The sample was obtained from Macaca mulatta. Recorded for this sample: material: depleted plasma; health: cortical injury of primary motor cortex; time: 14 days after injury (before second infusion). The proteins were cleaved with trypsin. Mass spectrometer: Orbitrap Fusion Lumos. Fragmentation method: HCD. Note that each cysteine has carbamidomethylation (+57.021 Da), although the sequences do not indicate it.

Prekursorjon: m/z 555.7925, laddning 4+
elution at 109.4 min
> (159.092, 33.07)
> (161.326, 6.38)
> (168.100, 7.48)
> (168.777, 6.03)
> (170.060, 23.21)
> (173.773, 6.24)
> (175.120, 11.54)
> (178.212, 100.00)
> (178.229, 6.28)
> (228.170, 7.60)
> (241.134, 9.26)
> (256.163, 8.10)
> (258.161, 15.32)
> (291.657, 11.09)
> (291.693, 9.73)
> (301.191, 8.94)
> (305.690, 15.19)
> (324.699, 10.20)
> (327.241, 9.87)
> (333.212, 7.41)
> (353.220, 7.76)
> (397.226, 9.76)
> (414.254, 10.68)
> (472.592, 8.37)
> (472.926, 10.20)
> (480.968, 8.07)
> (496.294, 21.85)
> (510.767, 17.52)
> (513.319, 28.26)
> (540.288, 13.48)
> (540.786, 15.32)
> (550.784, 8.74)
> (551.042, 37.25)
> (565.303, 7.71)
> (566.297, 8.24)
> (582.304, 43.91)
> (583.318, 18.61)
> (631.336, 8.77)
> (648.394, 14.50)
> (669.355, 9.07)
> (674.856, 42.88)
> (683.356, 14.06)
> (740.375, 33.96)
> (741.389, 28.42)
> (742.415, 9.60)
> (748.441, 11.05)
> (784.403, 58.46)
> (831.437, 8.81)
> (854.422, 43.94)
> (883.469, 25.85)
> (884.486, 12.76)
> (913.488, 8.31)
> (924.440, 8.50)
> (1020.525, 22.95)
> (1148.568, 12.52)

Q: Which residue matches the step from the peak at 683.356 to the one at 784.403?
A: The gap equals 101.047 and corresponds to threonine (T), which has a residue mass of 101.048.

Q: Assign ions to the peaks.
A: y1 175.120 | y4 582.304 | y4^2 291.657 | y5 683.356 | y6 784.403 | y7 883.469 | y8 1020.525 | y8^2 510.767 | y10^2 631.336 | y11^2 674.856 | y12^2 740.375 | y14^2 854.422 | b3 414.254 | b4 513.319 | b5^2 305.690 | b3-NH3 397.226 | b4-NH3 496.294 | a2 258.161 | internal VK 228.170 | internal VKV 327.241 | W immonium 159.092

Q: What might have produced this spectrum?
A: WVKVPMMSLQHVTTPYFR (99%)

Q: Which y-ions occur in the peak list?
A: y1, y4, y5, y6, y7, y8, y10, y11, y12 and y14.